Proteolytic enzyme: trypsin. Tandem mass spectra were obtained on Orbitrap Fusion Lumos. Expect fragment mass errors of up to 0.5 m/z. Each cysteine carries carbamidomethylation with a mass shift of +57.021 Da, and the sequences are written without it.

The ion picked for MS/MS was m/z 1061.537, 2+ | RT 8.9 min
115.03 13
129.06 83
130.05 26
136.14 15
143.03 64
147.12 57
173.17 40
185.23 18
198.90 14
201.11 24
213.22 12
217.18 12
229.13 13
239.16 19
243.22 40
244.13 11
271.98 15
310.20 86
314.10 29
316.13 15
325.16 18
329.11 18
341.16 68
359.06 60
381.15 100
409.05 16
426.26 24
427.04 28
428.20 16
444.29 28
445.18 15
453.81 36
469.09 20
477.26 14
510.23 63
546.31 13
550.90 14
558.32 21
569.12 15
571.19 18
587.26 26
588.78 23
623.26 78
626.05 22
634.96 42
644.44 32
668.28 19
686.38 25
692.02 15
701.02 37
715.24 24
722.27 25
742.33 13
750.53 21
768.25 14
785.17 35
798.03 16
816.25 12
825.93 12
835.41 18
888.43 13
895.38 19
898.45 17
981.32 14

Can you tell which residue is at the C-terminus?
Lysine, symbol K.

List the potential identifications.
1) AAESIDQKNDSQLVIEAYK (prob. 0.99)

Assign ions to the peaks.
- a2, 115.03
- y1-18, 129.06
- imm. Y, 136.14
- b2, 143.03
- y1, 147.12
- b3, 271.98
- y2, 310.20
- b4-18, 341.16
- b4, 359.06
- y3, 381.15
- a5, 444.29
- y4, 510.23
- b6-18, 569.12
- b6, 587.26
- y5, 623.26
- b12^2+, 644.44
- b13^2+, 701.02
- b7, 715.24
- y6, 722.27
- y14^2+, 825.93
- y7, 835.41

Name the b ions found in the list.
b2, b3, b4, b6, b7, b12 and b13.

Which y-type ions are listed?
y1, y2, y3, y4, y5, y6, y7 and y14.